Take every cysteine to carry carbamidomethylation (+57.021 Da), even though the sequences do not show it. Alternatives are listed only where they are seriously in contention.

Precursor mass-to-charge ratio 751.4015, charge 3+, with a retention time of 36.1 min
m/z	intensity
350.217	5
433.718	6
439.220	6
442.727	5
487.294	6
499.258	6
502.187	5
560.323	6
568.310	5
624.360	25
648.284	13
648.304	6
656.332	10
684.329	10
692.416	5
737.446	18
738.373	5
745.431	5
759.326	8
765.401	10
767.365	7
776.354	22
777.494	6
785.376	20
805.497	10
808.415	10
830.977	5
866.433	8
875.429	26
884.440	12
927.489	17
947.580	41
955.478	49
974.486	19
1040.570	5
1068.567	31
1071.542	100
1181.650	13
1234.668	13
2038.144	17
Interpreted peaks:
1071.542,y9
955.478,b9
1068.567,b10
875.429,y7
776.354,y6
785.376,b7
974.486,y8
927.489,a9
1181.650,b11
884.440,b8
684.329,b6
656.332,a6
759.326,y6-NH3
866.433,b8-H2O
767.365,b7-H2O
433.718,b8-H2O²⁺
502.187,internal-GHFC
442.727,b8²⁺
1040.570,a10
Proposed sequence: FAAAHWTVALLPVVQGHFCK
Confidence: 99%
Could also be: none close
Mods: only the fixed ones
Mass error: +4.5 ppm
Matched intensity: 63%
Source protein: E3 ubiquitin-protein ligase UBR2 (Ubr2, Q6WKZ8)
Residues: 1372-1391
Protein's organism: Mus musculus
Observed mass: 2251.183 Da
Stretches of unproven order: F1-W6, Q15-K20

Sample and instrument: Origin (species): Mus musculus. Sample conditions: material: bone marrow myeloma cells; treatment: immunoprecipitation with anti-YBX1 antibody; extract: YBX1 immunoprecipitate, in-gel trypsin digest. Digestion was done with trypsin. Fragment spectra were generated by CID and measured on Q Exactive HF.